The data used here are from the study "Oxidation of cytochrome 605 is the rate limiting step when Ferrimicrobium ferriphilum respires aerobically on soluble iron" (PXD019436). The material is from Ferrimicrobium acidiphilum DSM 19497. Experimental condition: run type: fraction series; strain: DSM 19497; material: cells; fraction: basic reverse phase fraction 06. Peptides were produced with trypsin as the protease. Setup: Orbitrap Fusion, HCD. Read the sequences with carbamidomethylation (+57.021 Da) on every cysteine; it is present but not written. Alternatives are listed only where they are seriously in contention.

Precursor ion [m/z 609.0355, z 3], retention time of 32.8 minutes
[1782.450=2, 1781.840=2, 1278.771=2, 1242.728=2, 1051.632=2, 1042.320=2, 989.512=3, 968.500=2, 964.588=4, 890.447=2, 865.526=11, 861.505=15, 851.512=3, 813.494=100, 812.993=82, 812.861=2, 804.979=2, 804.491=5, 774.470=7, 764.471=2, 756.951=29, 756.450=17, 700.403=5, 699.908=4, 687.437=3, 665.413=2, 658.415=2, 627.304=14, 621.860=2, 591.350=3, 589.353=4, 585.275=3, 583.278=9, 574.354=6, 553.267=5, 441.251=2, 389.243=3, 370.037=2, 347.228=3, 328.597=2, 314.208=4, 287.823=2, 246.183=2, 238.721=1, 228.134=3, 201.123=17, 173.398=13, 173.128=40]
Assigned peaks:
y2 +VK 246.183
y3 +T 347.228
y5 +QV 574.354
y6 +I 687.437
y7 +S 774.470
y8 +S 861.505
y13 1242.728
y13(2+) 621.860
y14(2+) +R 699.908
y15(2+) +I 756.450
y16(2+) +L 812.993
b2 +SI 201.123
b3 +L 314.208
b9 865.526
b10 +V 964.588
b11 +S 1051.632
y16-NH3(2+) 804.491
a2 173.128
int. QV 228.134
y15(2+) M+1 756.951
y16(2+) M+1 813.494
Hits:
1) SILIRPGAGVSSIQVTVK, 0.99
Calculated monoisotopic mass: 1824.0833 Da
Bonds covered: 11 of 17
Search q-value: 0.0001
Protein match: Bacterial membrane protein YfhO (FEAC_03120, A0A0D8FXK0)
Location: 650-667
Observed mass: 1824.085 Da